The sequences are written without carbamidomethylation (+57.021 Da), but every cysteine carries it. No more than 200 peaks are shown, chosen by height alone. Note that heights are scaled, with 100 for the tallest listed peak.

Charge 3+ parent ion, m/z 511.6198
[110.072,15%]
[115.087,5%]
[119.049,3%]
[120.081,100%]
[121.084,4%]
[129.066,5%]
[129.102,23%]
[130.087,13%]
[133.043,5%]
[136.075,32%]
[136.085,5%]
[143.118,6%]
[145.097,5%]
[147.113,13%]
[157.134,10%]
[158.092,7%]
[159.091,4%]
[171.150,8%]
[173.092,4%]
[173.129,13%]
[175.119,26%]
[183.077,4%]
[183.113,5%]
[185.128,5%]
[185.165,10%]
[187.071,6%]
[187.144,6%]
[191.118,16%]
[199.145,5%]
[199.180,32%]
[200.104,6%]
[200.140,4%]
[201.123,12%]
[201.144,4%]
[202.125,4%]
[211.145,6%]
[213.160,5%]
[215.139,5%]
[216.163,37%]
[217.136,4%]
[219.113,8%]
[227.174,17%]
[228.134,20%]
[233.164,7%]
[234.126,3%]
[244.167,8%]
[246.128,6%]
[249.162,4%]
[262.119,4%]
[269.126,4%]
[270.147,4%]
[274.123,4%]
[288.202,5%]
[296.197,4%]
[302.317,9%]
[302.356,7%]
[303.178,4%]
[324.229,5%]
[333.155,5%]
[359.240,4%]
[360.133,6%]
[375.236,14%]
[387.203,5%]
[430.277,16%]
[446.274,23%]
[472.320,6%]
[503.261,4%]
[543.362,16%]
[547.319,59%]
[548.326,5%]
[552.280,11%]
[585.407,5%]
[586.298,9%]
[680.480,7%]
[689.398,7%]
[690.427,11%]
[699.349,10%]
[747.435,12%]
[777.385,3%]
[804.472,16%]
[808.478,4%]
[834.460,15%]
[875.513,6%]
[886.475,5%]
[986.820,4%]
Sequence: LIAQCISSITASLR - 99%
Elemental formula: C65H117N19O21S
Calculated monoisotopic mass: 1531.8392 Da
Precursor mass error: -1.1 ppm
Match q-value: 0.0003
Protein's organism: Giardia duodenalis
Observed mass: 1531.838 Da
Residues whose order the peaks leave open: A3-C5, S8-I9
What each peak is:
133.043	imm C(cam)
158.092	y1-NH3
175.119	y1
199.180	a2
227.174	b2
288.202	y2
360.133	internal-AQC
375.236	y3
446.274	y4
547.319	y5
548.326	y5 isotope
586.298	b5
747.435	y7
834.460	y8
Apparently also in the isolation window: IVHPEIPYLIAIR/3 at m/z 511.98, with b2 213.160, y3 359.240, y4 472.320, y5 585.407, b6 689.398

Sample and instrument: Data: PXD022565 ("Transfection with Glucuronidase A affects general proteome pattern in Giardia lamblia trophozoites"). The sample originates from Giardia duodenalis assemblage B. Proteins were subjected to digestion with trypsin. The fragmentation method was HCD, and the measurements were made on Q Exactive HF.